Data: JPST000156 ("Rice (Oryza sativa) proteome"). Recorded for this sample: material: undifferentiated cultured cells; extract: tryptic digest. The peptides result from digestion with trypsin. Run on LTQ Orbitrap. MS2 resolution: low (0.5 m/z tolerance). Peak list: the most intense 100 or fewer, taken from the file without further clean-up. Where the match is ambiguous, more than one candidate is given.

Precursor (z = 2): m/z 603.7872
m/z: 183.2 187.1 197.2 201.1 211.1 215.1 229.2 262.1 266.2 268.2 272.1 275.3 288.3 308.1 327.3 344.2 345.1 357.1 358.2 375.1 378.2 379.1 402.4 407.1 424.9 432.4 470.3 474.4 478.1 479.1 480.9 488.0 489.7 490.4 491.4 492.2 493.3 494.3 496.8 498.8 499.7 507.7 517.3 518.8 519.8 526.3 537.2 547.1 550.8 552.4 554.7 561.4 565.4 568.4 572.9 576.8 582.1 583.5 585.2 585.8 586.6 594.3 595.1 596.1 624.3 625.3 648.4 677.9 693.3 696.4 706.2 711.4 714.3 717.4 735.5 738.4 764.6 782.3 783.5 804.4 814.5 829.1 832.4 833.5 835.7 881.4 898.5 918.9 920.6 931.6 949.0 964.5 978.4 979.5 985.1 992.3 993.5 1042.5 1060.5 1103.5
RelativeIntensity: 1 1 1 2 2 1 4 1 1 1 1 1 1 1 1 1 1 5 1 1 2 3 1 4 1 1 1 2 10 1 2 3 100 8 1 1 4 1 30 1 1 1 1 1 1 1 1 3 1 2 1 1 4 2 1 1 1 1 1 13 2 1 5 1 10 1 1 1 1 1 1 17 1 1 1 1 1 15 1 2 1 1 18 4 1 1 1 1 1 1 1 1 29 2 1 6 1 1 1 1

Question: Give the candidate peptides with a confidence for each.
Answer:
#1 EVPVASMDSSGK (99%)

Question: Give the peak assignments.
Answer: b2 (229.2); b4-H2O (407.1); y10-H2O^2 (480.9); y10^2 (489.7); y5 (493.3); y5+i (494.3); b6-H2O (565.4); y6 (624.3); y6+i (625.3); y7 (711.4); y8 (782.3); y8+i (783.5); y10 (978.4); y10+i (979.5)

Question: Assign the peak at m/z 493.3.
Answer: mz=493.3; ion=y5; description=the last 5 residues (DSSGK), charge 1+

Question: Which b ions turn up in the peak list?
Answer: b2.

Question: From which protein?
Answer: Coatomer subunit beta'-2 (Os02g0209100, Q6H8D5), residues 302 to 313 (shared; other genes: 3).

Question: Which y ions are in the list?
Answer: y5, y6, y7, y8 and y10.